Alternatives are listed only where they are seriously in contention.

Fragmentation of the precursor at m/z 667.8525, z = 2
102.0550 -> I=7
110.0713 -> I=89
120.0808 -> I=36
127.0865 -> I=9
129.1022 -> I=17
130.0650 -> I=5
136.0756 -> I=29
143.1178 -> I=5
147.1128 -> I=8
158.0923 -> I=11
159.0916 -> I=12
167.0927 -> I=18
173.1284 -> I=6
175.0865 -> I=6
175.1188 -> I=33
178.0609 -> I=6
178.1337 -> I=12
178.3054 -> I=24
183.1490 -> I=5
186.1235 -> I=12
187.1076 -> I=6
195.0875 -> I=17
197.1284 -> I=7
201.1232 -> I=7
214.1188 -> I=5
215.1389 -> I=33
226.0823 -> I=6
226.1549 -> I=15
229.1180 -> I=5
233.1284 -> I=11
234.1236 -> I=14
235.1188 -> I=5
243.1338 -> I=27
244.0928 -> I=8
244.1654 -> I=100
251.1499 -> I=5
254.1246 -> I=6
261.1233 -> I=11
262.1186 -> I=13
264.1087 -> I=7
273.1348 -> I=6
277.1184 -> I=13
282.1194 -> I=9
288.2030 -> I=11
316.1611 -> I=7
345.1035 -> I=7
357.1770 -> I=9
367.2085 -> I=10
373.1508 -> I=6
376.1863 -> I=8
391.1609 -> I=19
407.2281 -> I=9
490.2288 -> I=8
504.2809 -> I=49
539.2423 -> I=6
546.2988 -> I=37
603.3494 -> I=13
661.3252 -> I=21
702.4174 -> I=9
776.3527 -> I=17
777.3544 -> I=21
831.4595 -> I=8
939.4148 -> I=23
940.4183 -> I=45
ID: IENFEVVPYPK
Estimated probability: 99%
Other candidates: -
Formula: C64H95N13O18 | Monoisotopic mass: 1333.6918 Da | Mass error: -1.0 ppm | Backbone bonds with an ion: 9 of 10 | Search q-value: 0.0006 | From protein: Gelsolin-like domain-containing protein (O3P69_013724, A0AAW0SQM4) | Residues the ladder does not order: I1-E2
Annotation: y2 244.1654; y4 504.2809; Imm-F 120.0808; a2 215.1389; Imm-Y 136.0756; b2 243.1338; ENF internal 391.1609; y1-H2O 129.1022; y2-H2O 226.1549; y5 603.3494; y3 407.2281; y6 702.4174; b3 357.1770; y1 147.1128; FEV internal 376.1863; y7 831.4595; NFEV internal 490.2288; Imm-E 102.0550; ENF-H2O internal 373.1508

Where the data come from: Species: Scylla paramamosain. The peptides result from digestion with trypsin. The fragmentation method was HCD, and the measurements were made on Orbitrap Fusion Lumos.